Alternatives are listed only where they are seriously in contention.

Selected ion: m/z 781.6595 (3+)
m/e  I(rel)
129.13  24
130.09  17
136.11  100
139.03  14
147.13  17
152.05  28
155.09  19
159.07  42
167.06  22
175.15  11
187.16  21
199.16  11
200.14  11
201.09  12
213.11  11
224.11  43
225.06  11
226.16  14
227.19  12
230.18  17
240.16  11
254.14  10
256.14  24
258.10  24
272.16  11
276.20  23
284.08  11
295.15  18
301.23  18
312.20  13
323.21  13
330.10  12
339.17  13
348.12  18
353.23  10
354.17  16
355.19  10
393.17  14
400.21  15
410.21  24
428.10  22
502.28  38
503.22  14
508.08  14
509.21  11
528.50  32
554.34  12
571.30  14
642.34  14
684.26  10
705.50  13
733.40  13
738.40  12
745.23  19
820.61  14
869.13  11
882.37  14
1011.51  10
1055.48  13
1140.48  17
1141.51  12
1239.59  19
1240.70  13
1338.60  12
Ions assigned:
ion	m/z
y1-H2O	129.13
y1	147.13
a2	159.07
b2	187.16
b3-H3PO4	256.14
y2	276.20
b4-H3PO4	353.23
b3	354.17
b5-H3PO4	410.21
y4	502.28
y4 iso1	503.22
b5	508.08
y5-H3PO4	571.30
y6-H3PO4	642.34
y13-H3PO4(2+)	705.50
b8-H3PO4	738.40
y15(2+)	869.13
y8-H3PO4	882.37
y9-H3PO4	1011.51
y10-H3PO4	1140.48
y10-H3PO4 iso1	1141.51
y11-H3PO4	1239.59
y11-H3PO4 iso1	1240.70
y12-H3PO4	1338.60
Candidates:
1. SVS(ph)PGVTQAVVEEHCAS(ph)PEEK: strong, 95%
Modified residues: phosphorylation on S3 and phosphorylation on S17
Elemental formula: C91H149N25O41P2S
Error: +1.2 ppm
Intensity explained: 38%
Protein match: Microtubule-associated protein 1B (Map1b, P14873)
Location: 1291-1311
Taxon: Mus musculus
Measured neutral mass: 2341.957 Da
Residues the ladder does not order: S1-V2, P4-G5, T7-S17, P18-E19

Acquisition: The sample was prepared from Mus musculus. Instrument: Orbitrap Fusion Lumos. Fragment tolerance: 0.5 m/z.